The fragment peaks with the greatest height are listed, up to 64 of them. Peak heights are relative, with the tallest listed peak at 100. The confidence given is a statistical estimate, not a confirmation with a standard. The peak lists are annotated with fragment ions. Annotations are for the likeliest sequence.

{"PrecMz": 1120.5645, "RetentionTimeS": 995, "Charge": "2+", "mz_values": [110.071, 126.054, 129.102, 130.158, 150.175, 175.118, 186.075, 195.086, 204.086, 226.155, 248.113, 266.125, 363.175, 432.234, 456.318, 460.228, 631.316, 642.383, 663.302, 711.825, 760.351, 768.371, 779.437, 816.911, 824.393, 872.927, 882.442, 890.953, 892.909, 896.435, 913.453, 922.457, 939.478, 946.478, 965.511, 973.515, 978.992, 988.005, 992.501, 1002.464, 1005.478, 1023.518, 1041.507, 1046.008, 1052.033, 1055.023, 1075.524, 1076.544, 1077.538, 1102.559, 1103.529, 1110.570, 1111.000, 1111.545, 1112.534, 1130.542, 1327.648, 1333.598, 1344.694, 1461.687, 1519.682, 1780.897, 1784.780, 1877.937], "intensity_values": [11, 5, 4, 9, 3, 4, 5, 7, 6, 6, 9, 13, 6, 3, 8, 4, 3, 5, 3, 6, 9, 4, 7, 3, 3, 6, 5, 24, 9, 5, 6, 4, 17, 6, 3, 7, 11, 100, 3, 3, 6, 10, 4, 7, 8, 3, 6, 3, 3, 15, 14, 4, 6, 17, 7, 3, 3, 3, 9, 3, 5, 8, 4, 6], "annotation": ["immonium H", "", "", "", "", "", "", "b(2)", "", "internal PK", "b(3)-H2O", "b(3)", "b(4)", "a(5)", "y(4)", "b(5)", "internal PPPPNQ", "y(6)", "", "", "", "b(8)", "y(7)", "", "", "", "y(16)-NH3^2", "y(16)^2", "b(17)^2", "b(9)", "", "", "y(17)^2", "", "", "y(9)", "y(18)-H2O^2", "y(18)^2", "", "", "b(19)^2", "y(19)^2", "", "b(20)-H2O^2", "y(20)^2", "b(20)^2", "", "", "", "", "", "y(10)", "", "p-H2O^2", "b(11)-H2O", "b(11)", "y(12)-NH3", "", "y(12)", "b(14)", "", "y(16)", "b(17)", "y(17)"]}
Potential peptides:
- HGAPPPPNQPHHGHHGEPKVL: 0.99
Modified residues: none
Theoretical neutral mass: 2239.1148 Da
Share of listed intensity explained: 71%
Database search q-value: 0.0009
Precursor neutral mass: 2239.114 Da
Stretches of unproven order: P6-N8, P10-H11, G13-H14, G16-E17, P18-K19

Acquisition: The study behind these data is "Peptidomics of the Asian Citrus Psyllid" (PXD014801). Source organism: Diaphorina citri. Was there a digestion step? No, the peptides were measured without protease treatment. Data were collected on Orbitrap Fusion Lumos.